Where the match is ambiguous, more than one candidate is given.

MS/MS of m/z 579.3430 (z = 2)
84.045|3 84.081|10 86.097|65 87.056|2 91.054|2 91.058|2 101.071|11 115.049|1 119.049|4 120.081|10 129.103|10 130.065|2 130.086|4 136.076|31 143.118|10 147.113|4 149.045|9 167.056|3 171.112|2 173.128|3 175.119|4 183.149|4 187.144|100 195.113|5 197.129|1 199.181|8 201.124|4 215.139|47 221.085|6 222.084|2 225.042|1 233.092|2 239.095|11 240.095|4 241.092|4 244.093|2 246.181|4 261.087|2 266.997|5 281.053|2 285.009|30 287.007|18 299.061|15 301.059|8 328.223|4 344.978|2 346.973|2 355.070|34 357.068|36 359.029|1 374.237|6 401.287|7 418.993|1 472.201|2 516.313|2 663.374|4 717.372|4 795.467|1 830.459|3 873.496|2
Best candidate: TLLIDLDGAVK (prob. 0.99)
Modified residues: none; Chemical formula: C52H92N12O17; Calculated mass: 1156.6703 Da; Intensity explained: 47%; Source protein: 3-beta hydroxysteroid dehydrogenase/isomerase family protein (BG04_4832, A0A0B6AKF8); Protein positions: 85-95; Order taken from the database: T1-L2, D5-D7, G8-A9
Fragment matches:
84.045|3 [?] 84.081|10 [Imm-K-NH3] 86.097|65 [Imm-L/I] 87.056|2 [?] 91.054|2 [?] 91.058|2 [?] 101.071|11 [?] 115.049|1 [?] 119.049|4 [?] 120.081|10 [?] 129.103|10 [y1-H2O] 130.065|2 [?] 130.086|4 [y1-NH3] 136.076|31 [?] 143.118|10 [internal AV-CO] 147.113|4 [y1] 149.045|9 [?] 167.056|3 [?] 171.112|2 [internal AV] 173.128|3 [?] 175.119|4 [?] 183.149|4 [?] 187.144|100 [a2] 195.113|5 [?] 197.129|1 [b2-H2O] 199.181|8 [?] 201.124|4 [?] 215.139|47 [b2] 221.085|6 [?] 222.084|2 [?] 225.042|1 [?] 233.092|2 [?] 239.095|11 [?] 240.095|4 [?] 241.092|4 [?] 244.093|2 [internal DGA] 246.181|4 [y2] 261.087|2 [?] 266.997|5 [?] 281.053|2 [?] 285.009|30 [?] 287.007|18 [?] 299.061|15 [?] 301.059|8 [?] 328.223|4 [b3] 344.978|2 [?] 346.973|2 [?] 355.070|34 [?] 357.068|36 [?] 359.029|1 [?] 374.237|6 [y4] 401.287|7 [?] 418.993|1 [?] 472.201|2 [?] 516.313|2 [?] 663.374|4 [?] 717.372|4 [y7] 795.467|1 [?] 830.459|3 [y8] 873.496|2 [?]

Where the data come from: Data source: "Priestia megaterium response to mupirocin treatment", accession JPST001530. Sample from Priestia megaterium NBRC 15308 = ATCC 14581. Experimental condition: strain: NBRC 15308 (ATCC 14581). Peptides were generated by digestion with trypsin. Instrument used: Q Exactive.